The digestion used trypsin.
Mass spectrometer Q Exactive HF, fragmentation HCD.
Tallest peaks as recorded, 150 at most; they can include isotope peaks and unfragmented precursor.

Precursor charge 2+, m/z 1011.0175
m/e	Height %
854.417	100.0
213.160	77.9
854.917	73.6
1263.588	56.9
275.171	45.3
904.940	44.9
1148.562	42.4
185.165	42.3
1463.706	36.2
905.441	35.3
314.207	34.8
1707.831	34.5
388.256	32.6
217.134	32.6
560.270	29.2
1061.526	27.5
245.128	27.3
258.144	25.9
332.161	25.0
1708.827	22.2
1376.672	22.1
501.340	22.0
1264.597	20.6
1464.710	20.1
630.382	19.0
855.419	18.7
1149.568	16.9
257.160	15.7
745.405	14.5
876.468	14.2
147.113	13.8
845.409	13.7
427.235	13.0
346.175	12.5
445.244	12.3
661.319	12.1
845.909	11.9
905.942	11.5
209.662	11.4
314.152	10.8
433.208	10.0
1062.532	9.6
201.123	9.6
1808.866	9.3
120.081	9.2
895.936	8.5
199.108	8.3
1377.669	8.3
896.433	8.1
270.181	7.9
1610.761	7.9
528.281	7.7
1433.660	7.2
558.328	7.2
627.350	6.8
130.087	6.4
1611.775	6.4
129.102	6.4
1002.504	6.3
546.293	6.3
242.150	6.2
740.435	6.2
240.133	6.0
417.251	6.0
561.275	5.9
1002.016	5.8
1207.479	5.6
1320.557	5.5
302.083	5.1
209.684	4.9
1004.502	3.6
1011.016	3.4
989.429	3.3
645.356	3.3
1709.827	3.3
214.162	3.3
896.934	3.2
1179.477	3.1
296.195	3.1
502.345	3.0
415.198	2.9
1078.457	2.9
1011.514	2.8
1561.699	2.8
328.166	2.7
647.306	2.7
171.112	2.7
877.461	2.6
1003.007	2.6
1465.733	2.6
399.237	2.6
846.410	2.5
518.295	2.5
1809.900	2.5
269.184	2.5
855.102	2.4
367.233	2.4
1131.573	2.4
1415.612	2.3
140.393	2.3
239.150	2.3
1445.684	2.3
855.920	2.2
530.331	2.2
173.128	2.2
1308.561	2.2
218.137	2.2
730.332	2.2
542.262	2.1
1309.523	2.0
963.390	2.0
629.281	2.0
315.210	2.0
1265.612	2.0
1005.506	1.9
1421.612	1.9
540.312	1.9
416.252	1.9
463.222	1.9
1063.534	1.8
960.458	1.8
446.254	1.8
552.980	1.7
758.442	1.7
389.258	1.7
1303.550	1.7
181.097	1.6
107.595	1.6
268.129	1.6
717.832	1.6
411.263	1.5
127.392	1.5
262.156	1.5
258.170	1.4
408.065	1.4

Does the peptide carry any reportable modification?
Modifications to report: none.

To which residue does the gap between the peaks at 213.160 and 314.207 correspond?
Delta = 101.047; match: threonine (T) (residue mass 101.048).

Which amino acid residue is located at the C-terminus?
Lysine, K.

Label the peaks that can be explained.
y1 +K = 147.113, y2 +Q = 275.171, y3 +I = 388.256, y4 +L = 501.340, y5 +E = 630.382, y6 +D = 745.405, y8 +QM = 1004.502, y9 +G = 1061.526, y10 +S = 1148.562, y11 +D = 1263.588, y12 +L = 1376.672, y13 +S = 1463.706, y14 +F = 1610.761, y15 +P = 1707.831, y15++ = 854.417, y16 +T = 1808.866, y16++ = 904.940, b2 +IV = 213.160, b3 +T = 314.207, b4 +P = 411.263, b5 +F = 558.328, b6 +S = 645.356, b7 +L = 758.442, y1-H2O = 129.102, y1-NH3 = 130.087, y2-H2O = 257.160, y2-NH3 = 258.144, y13-H2O = 1445.684, y15-H2O++ = 845.409, y16-H2O++ = 895.936, b3-H2O = 296.195, b5-H2O = 540.312, b6-H2O = 627.350, b7-H2O = 740.435, a2 = 185.165, a5 = 530.331, parent-H2O++ = 1002.016, parent-NH3++ = 1002.504, parent++ = 1011.016, internal-TP-CO = 171.112, internal-VT-CO = 173.128, internal-TP-H2O = 181.097, internal-TP = 199.108, internal-VT = 201.123, internal-PF-CO = 217.134, internal-IQ = 242.150, internal-PF = 245.128, internal-PFS-H2O = 314.152, internal-TPF-H2O = 328.166, internal-PFS = 332.161, internal-TPF = 346.175, internal-TPFS = 433.208, internal-VTPF = 445.244, internal-FSLD = 463.222, internal-PFSLD = 560.270, internal-PFSLDS = 647.306, immonium F = 120.081, b2 isotope = 214.162, internal-PF-CO isotope = 218.137, b3 isotope = 315.210, y3 isotope = 389.258, y4 isotope = 502.345, internal-PFSLD isotope = 561.275, y15-H2O++ isotope = 845.909, y15-H2O++ 2nd isotope = 846.410, y15++ isotope = 854.917, y15++ 2nd isotope = 855.419, y15++ 3rd isotope = 855.920, y16-H2O++ isotope = 896.433, y16-H2O++ 2nd isotope = 896.934, y16++ isotope = 905.441, y16++ 2nd isotope = 905.942, parent-NH3++ isotope = 1003.007, y8 isotope = 1005.506, parent++ isotope = 1011.514, y9 isotope = 1062.532, y9 2nd isotope = 1063.534, y10 isotope = 1149.568, y11 isotope = 1264.597, y12 isotope = 1377.669, y13 isotope = 1464.710, y14 isotope = 1611.775, y15 isotope = 1708.827, y15 2nd isotope = 1709.827

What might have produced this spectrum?
IVTPFSLDSGQMDELIQK (0.99)

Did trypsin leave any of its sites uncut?
None were missed.

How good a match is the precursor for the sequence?
The error is +0.9 ppm relative to the theoretical m/z of 1011.0166.

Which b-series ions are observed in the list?
b2, b3, b4, b5, b6 and b7.